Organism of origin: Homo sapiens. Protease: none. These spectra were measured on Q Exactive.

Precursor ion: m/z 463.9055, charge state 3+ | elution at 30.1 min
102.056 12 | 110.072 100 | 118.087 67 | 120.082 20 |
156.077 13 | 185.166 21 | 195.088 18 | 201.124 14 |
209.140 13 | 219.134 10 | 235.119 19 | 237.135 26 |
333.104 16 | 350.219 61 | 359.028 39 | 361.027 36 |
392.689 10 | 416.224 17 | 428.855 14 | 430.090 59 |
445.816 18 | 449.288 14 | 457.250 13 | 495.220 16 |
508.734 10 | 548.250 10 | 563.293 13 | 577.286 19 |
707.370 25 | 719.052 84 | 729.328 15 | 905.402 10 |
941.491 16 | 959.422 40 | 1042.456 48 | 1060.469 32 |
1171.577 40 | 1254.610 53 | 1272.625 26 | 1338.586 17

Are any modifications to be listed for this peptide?
No, none to report.

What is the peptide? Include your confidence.
LVHVEEPHTETV
Probability: 0.99

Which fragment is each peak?
ion	m/z
y1	118.09
y2	219.13
b3	350.22
b4	449.29
b6	707.37
b8	941.49
b10	1171.58
b11	1272.63
y2-H2O	201.12
b10-H2O++	577.29
b11-H2O	1254.61
a2	185.17
internal-VH-CO	209.14
internal-PH	235.12
internal-VH	237.14
internal-HVEE	495.22
imm(E)	102.06
imm(H)	110.07

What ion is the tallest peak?
m/z 110.072: imm(H), the immonium ion of histidine.

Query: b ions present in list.
b3, b4, b6, b8, b10 and b11.

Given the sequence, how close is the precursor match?
The deviation from the calculated m/z of 463.9051 is +0.8 ppm.

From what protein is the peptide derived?
Alpha-2-macroglobulin (A2M, P01023), residues 720 to 731.